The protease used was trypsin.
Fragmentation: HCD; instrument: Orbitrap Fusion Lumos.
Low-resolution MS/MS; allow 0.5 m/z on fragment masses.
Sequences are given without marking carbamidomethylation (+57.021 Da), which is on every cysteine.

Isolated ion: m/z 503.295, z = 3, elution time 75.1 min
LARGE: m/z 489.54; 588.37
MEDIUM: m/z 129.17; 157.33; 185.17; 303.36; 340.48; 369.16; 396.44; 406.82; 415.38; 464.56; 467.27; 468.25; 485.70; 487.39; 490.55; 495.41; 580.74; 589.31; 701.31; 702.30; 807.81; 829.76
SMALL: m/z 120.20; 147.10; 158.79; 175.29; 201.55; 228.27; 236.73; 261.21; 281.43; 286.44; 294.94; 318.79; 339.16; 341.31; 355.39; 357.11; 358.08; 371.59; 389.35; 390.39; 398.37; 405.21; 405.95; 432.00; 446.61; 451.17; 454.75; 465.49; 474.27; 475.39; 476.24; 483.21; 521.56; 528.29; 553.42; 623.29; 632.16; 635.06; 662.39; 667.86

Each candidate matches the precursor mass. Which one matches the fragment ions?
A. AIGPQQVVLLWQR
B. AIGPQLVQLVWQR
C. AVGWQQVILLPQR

B, i.e. AIGPQLVQLVWQR.

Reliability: confident, 99%
Peak labels:
| m/z | ion |
|---|---|
| 489.54 | y3 |
| 588.37 | y4 |
| 157.33 | a2 |
| 185.17 | b2 |
| 490.55 | y3 isotope |
| 340.48 | b7++ |
| 303.36 | y2 |
| 589.31 | y4 isotope |
| 467.27 | b5 |
| 807.81 | b8 |
| 829.76 | y6 |
| 415.38 | y6++ |
| 175.29 | y1 |
| 521.56 | y8++ |